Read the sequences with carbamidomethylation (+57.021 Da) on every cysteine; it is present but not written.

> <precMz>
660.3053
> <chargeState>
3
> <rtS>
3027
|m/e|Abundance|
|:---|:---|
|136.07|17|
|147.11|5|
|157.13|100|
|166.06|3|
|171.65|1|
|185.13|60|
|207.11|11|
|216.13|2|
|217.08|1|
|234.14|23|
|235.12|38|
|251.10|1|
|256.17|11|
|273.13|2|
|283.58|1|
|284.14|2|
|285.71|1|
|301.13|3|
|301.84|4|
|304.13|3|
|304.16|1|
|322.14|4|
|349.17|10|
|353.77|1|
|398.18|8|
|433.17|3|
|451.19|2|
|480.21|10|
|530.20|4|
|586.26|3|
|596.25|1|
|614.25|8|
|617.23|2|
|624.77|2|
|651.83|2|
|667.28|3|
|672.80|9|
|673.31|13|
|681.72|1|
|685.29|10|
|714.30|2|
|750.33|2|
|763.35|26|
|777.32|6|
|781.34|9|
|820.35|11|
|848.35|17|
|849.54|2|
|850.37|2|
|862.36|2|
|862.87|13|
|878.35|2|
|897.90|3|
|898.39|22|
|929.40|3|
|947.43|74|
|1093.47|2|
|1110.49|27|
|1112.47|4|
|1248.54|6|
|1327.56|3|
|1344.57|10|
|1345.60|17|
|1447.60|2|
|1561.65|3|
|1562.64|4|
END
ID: ALAYSEPHYPSPWMDSK
Assignment confidence: 99%
Modified residues: none
Elemental formula: C91H127N21O27S
Precursor mass error: +0.5 ppm
Intensity explained: 66%
Backbone bonds with an ion: 11 of 16
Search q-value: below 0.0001
Protein match: Beta-glucosidase cel3A (SMACR_04515, A0A8S8ZR20)
Location: 34-50
Neutral mass: 1977.894 Da
Order not fixed by the main ion series: A1-L2, Y4-E6, P7-H8, P12-W13
Marked peaks: 147.11 y1; 234.14 y2; 349.17 y3; 480.21 y4; 763.35 y6; 850.37 y7; 947.43 y8; 1110.49 y9; 672.80 y11++; 862.36 y14++; 897.90 y15++; 185.13 b2; 256.17 b3; 216.13 y2-H2O; 929.40 y8-H2O; 1093.47 y9-NH3; 1327.56 y11-NH3; 157.13 a2; 217.08 internal-SE; 235.12 internal-PH; 251.10 internal-YS; 273.13 internal-HY-CO; 284.14 internal-PW; 301.13 internal-HY; 304.13 internal-AYS-H2O; 322.14 internal-AYS; 398.18 internal-PHY; 451.19 internal-SEPH; 530.20 internal-PWMD

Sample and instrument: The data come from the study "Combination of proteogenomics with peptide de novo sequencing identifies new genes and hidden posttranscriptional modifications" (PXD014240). The specimen is from Sordaria macrospora. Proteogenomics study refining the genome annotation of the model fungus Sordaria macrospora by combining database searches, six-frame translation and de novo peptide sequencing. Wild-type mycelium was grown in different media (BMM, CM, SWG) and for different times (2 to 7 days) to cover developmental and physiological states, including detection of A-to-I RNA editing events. Enzyme: trypsin.